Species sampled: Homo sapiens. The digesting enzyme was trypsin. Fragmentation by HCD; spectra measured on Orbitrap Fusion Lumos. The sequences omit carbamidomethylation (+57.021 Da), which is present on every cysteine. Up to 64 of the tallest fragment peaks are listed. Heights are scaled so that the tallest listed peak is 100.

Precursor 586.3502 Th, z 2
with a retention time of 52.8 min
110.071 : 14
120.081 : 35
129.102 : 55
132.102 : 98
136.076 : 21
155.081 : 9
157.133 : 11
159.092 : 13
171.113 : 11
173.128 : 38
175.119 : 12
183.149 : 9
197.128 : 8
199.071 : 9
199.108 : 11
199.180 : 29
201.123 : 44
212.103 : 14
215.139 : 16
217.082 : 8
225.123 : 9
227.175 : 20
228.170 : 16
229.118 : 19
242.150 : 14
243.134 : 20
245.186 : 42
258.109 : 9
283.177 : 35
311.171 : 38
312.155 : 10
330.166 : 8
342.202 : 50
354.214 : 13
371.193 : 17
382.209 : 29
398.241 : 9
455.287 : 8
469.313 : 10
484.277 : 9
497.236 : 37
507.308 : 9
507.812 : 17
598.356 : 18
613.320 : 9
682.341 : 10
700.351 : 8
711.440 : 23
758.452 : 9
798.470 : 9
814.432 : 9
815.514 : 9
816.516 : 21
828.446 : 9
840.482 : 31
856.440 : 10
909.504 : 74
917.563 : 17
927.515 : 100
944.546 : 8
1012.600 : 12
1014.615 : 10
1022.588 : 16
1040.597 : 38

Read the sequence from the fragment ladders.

The precursor has m/z 586.3502 and charge 2+, which gives a neutral mass of 1170.686 Da.

b series | from N-terminus | start H+ (1.007):
b2 228.170: +227.163 = possibly K + V
b4 469.313: +241.143 = possibly L/I + Q
b5 598.356: +129.043 = E
b6 711.440: +113.084 = L/I
b7 840.482: +129.042 = E
b8 927.515: +87.033 = S
b9 1040.597: +113.082 = L/I
Remainder from the last b ion to MH+ minus water: 113.09 = L/I

From these steps alone: [gap 227.163][gap 241.143]ELESLL. Each L may be isoleucine.

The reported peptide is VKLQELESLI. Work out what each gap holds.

227.163 = VK (calculated 227.163)
241.143 = LQ (calculated 241.143)
The whole peptide comes to 1170.686 Da, against 1170.686 measured.

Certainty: 99%
Identified fragments: y1+ = 132.102, y2+ = 245.186, b2+ = 228.170, b4+ = 469.313, b5+ = 598.356, b6+ = 711.440, b7+ = 840.482, b8+ = 927.515, b9+ = 1040.597, y2-H2O+ = 227.175, b8-H2O+ = 909.504, b9-H2O+ = 1022.588, a9+ = 1012.600, int. LES-H2O = 312.155, int. LES = 330.166, int. LQE = 371.193, int. LQEL = 484.277